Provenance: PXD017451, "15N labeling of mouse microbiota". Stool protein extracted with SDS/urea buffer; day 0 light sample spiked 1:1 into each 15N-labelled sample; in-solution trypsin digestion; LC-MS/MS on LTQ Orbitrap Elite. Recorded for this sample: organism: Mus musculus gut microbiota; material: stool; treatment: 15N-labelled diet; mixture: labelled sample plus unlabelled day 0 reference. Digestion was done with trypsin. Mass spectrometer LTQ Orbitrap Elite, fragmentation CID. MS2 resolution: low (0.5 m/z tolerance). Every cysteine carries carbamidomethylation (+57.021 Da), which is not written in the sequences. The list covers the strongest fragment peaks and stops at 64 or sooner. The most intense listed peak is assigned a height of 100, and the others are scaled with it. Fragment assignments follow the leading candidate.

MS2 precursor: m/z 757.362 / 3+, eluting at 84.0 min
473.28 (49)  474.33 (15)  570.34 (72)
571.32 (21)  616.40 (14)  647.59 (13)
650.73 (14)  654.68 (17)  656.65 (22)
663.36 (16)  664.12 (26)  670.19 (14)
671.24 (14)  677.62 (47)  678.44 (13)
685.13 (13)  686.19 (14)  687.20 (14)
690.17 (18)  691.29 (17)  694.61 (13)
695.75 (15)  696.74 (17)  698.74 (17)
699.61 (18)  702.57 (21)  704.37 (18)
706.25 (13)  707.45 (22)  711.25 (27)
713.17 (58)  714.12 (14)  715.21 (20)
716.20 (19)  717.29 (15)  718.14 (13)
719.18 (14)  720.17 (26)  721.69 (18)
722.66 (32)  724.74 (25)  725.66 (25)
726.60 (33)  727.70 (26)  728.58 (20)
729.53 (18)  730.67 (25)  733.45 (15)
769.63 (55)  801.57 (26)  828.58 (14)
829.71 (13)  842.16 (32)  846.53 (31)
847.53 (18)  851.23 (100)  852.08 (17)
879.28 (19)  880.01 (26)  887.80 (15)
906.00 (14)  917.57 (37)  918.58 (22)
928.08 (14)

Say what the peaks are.
y(4) (473.28) | y(5) (570.34) | y(6) (733.45) | y(7) (846.53) | y(8) (917.57) | b(7) (801.57) | b(11)++ (677.62) | b(12)++ (713.17) | b(13)++ (769.63) | b(14)++ (851.23) | y(4) isotope (474.33) | y(7) isotope (847.53) | y(8) isotope (918.58)

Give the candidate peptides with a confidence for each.
1. DRDIAMVFQNYALYPHMSV 0.99